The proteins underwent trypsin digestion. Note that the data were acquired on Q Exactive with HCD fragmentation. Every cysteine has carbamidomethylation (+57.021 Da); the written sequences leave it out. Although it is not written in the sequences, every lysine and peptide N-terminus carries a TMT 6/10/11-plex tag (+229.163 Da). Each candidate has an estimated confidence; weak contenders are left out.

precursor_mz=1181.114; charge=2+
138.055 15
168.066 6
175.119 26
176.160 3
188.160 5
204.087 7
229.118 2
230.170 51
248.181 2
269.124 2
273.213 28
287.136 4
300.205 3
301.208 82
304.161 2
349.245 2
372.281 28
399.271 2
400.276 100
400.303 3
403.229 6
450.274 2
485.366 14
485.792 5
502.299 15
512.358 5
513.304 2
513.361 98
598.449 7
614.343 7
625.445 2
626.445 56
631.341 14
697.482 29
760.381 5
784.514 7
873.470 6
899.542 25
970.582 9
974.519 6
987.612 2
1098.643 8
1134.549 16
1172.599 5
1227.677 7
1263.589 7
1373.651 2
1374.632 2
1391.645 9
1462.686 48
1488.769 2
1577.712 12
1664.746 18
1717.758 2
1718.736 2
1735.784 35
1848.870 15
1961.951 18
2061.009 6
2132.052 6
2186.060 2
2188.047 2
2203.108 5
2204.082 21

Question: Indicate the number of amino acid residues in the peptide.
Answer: Length: 19 residues.

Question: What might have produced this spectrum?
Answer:
1. AVLLASDAQECTLEEVVER - 0.99

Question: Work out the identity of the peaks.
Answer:
m/z 175.119: y(1)
m/z 304.161: y(2)
m/z 403.229: y(3)
m/z 502.299: y(4)
m/z 631.341: y(5)
m/z 760.381: y(6)
m/z 873.470: y(7)
m/z 974.519: y(8)
m/z 1134.549: y(9)
m/z 1263.589: y(10)
m/z 1391.645: y(11)
m/z 1462.686: y(12)
m/z 1577.712: y(13)
m/z 1664.746: y(14)
m/z 1735.784: y(15)
m/z 1848.870: y(16)
m/z 1961.951: y(17)
m/z 2061.009: y(18)
m/z 301.208: b(1)
m/z 400.276: b(2)
m/z 513.361: b(3)
m/z 626.445: b(4)
m/z 697.482: b(5)
m/z 784.514: b(6)
m/z 899.542: b(7)
m/z 970.582: b(8)
m/z 1098.643: b(9)
m/z 1227.677: b(10)
m/z 1488.769: b(12)
m/z 287.136: y(2)-NH3
m/z 1373.651: y(11)-H2O
m/z 1374.632: y(11)-NH3
m/z 1717.758: y(15)-H2O
m/z 273.213: a(1)
m/z 372.281: a(2)
m/z 485.366: a(3)
m/z 598.449: a(4)
m/z 1172.599: precursor-NH3^2+
m/z 229.118: internal EV
m/z 230.170: cleaved tag

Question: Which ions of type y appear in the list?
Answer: y1, y2, y3, y4, y5, y6, y7, y8, y9, y10, y11, y12, y13, y14, y15, y16, y17 and y18.

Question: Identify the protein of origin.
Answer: Inverted formin-2 (INF2, Q27J81), residues 322 to 340.

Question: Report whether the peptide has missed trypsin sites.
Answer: None.

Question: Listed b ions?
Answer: b1, b2, b3, b4, b5, b6, b7, b8, b9, b10 and b12.